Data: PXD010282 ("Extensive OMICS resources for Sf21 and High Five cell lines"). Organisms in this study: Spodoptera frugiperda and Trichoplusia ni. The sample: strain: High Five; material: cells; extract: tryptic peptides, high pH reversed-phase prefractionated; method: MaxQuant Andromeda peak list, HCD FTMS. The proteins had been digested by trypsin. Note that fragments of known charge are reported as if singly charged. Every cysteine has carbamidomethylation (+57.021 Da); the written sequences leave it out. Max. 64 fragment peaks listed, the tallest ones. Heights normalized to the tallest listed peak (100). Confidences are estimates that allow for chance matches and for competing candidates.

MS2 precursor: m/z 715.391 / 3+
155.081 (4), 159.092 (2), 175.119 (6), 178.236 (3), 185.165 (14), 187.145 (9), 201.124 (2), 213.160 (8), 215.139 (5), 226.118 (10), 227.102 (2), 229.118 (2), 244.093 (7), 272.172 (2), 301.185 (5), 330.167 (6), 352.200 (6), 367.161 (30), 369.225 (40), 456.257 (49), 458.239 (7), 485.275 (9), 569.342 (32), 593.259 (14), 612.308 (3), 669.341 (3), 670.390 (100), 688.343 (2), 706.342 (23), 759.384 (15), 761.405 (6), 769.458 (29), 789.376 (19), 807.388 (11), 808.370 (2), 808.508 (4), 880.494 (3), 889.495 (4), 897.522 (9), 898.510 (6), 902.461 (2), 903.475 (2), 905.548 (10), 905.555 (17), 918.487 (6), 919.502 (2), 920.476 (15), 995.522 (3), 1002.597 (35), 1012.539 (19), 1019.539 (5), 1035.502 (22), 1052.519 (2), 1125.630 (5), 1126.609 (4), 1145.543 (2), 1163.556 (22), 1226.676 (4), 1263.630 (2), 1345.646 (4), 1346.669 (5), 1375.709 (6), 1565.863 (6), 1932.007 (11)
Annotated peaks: {"175.12": "y1", "272.17": "y2", "369.23": "y3", "456.26": "y4", "569.34": "y5", "670.39": "y6", "769.46": "y7", "897.52": "y8", "1012.54": "y9", "1125.63": "y10", "1226.68": "y11", "1565.86": "y14", "1932.01": "y18", "213.16": "b2", "918.49": "b9", "1019.54": "b10", "1375.71": "b13", "352.20": "y3-NH3", "880.49": "y8-NH3", "995.52": "y9-NH3", "185.17": "a2", "155.08": "internal PG", "187.15": "internal LT-CO", "201.12": "internal VT", "215.14": "internal LT", "227.10": "internal PE", "229.12": "internal LD", "244.09": "internal DQ", "330.17": "internal TLD", "367.16": "internal PGPD", "593.26": "internal PGPDPE", "669.34": "internal PELTLD"}
Peptide call: VLPGPDPELTLDQVTISPPR 99%
Modified residues: none
Formula: C96H158N24O31
Intensity explained: 62%
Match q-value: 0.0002